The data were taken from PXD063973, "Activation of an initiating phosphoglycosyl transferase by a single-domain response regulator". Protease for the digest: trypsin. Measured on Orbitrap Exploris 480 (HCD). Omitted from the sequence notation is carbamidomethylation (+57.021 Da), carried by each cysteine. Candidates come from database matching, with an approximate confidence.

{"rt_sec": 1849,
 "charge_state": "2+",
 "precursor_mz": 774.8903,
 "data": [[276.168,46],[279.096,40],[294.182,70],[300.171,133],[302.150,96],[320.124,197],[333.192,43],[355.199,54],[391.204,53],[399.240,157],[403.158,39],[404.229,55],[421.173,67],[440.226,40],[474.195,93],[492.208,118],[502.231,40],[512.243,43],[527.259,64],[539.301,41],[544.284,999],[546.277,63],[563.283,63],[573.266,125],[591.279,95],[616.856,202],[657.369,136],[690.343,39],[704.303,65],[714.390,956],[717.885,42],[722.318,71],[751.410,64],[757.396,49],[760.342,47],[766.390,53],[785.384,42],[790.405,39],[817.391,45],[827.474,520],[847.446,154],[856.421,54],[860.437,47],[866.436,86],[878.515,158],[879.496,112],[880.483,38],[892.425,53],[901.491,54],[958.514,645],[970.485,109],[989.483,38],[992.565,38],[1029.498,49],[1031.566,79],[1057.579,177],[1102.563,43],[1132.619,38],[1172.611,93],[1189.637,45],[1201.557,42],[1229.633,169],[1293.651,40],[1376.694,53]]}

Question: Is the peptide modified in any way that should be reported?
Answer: No, nothing to report.

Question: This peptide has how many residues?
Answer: 16 residues.

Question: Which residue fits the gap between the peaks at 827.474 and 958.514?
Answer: The gap equals 131.040 and corresponds to methionine (M), which has a residue mass of 131.040.

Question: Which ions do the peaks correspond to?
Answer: [(544.284, "y6"), (657.369, "y7"), (714.390, "y8"), (827.474, "y9"), (958.514, "y10"), (1057.579, "y11"), (1172.611, "y12"), (1229.633, "y13"), (1376.694, "y14"), (492.208, "b5"), (591.279, "b6"), (722.318, "b7"), (892.425, "b9"), (1102.563, "b11"), (527.259, "y6-17"), (302.150, "b3-18"), (474.195, "b5-18"), (573.266, "b6-18"), (704.303, "b7-18"), (817.391, "b8-18"), (563.283, "a6"), (766.390, "precursor-17^2"), (320.124, "internal FGD"), (355.199, "internal GIPS"), (421.173, "internal TFGD")]

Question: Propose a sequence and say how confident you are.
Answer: ATFGDVMLGIPSGGAR
How sure: fairly high, 90%

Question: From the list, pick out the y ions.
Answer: y6, y7, y8, y9, y10, y11, y12, y13 and y14.

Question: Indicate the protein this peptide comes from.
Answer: 30S ribosomal protein S1 (BHS09_17520, A0AAE6KWN0), residues 8 to 23; the same sequence is also encoded elsewhere (other genes: 1).

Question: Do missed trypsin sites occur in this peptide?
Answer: Zero.